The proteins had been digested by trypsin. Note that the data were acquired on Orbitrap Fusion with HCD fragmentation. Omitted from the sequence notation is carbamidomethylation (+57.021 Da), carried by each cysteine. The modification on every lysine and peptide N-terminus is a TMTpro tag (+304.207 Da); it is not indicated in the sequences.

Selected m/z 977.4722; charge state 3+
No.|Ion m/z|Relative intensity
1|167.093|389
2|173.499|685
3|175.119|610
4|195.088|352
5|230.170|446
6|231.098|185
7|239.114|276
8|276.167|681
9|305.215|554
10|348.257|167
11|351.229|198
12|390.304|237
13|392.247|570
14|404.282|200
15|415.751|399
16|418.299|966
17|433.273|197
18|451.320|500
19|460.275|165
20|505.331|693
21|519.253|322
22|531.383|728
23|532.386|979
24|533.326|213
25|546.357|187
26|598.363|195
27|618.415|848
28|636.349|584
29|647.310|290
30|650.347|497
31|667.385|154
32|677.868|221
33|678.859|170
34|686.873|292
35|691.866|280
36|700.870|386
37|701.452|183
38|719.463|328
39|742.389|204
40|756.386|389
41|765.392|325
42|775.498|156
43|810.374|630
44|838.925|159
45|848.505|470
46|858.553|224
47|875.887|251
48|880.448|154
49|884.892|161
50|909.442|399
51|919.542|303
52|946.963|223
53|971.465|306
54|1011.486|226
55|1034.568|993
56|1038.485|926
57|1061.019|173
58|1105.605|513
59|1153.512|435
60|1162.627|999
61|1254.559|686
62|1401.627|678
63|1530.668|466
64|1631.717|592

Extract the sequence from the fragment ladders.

Given a precursor m/z of 977.4722 and a charge of 3+, the neutral mass equals 2929.395 Da.

Beginning at water plus a proton (19.018), read the y ions from the C-terminus:
y1 175.119: +156.101 = R
y2 276.167: +101.048 = T
y4 519.253: +243.086 = perhaps D + Q, or E + N, or G + W (order unknown)
y5 647.310: +128.057 = Q
y6 810.374: +163.064 = Y
y7 909.442: +99.068 = V
y8 1038.485: +129.043 = E
y9 1153.512: +115.027 = D
y10 1254.559: +101.047 = T
y11 1401.627: +147.068 = F
y12 1530.668: +129.041 = E
y13 1631.717: +101.049 = T
Final y -> MH+: 1298.69 = an unresolved gap

Starting from a proton (1.007), the b series reads from the N-terminus:
b1 392.247: +391.240 = S with the terminal +304.21
b2 505.331: +113.084 = L/I
b3 618.415: +113.084 = L/I
b4 719.463: +101.048 = T
b5 848.505: +129.042 = E
b6 919.542: +71.037 = A
b7 1034.568: +115.026 = D
b8 1105.605: +71.037 = A
b9 1162.627: +57.022 = G

b 1162.627 plus y 1631.717 differs from the neutral mass plus two protons by 137.07 = H

Putting the steps together: SLLTEADAGHTEFTDEVYQ<243.086>TR. This is not a full sequence. Each L may be isoleucine.

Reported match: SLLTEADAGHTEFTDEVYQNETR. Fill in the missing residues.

- NE: calculated 243.086, observed 243.086
Calculated mass 2929.390 Da; observed 2929.395 Da.

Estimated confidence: very high
Labelled peaks:
- int. GH-CO, 167.093
- y1, 175.119
- int. GH, 195.088
- int. TE, 231.098
- int. HT, 239.114
- y2, 276.167
- cleaved tag, 305.215
- b1, 392.247
- b2, 505.331
- y4, 519.253
- b3, 618.415
- y5, 647.310
- b10++, 650.347
- b11-H2O++, 691.866
- b11++, 700.870
- b4-H2O, 701.452
- b4, 719.463
- b12-H2O++, 756.386
- b12++, 765.392
- y6, 810.374
- b13++, 838.925
- b5, 848.505
- y14-H2O++, 875.887
- b14-H2O++, 880.448
- y14++, 884.892
- y7, 909.442
- b6, 919.542
- b15++, 946.963
- parent-H2O+++, 971.465
- b16++, 1011.486
- b7, 1034.568
- y8, 1038.485
- b17++, 1061.019
- b8, 1105.605
- y9, 1153.512
- b9, 1162.627
- y10, 1254.559
- y11, 1401.627
- y12, 1530.668
- y13, 1631.717